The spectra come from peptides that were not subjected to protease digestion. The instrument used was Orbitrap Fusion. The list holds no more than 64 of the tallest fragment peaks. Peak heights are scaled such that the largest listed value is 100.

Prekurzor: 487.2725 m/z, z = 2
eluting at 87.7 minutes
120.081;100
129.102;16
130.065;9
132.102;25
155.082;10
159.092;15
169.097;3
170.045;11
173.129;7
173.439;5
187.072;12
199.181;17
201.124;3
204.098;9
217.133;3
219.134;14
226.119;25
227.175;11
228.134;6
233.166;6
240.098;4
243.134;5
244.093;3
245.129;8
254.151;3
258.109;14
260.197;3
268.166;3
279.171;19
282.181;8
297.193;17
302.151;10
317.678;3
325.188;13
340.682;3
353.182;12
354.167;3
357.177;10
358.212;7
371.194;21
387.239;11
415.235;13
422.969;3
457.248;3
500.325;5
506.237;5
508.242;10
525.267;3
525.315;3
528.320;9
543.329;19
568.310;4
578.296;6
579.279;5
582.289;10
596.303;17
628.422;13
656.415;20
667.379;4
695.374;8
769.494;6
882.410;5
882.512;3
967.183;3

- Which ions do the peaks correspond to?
  132.102 (y1 +I), 279.171 (y2 +F), 258.109 (b2 +QE), 371.194 (b3 +L), 525.267 (b5 +PG), 596.303 (b6 +A), 695.374 (b7 +V), 240.098 (b2-H2O), 353.182 (b3-H2O), 354.167 (b3-NH3), 508.242 (b5-NH3), 578.296 (b6-H2O), 579.279 (b6-NH3), 568.310 (a6), 667.379 (a7), 226.119 (internal PGA), 228.134 (internal GAV), 268.166 (internal LPG), 325.188 (internal PGAV), 120.081 (imm. F)

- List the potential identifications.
  QELPGAVFI
Conf.: very high, 99%
Runners-up: -

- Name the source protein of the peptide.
  L-fucose dehydrogenase (HSD17B14, Q9BPX1), residues 51 to 59.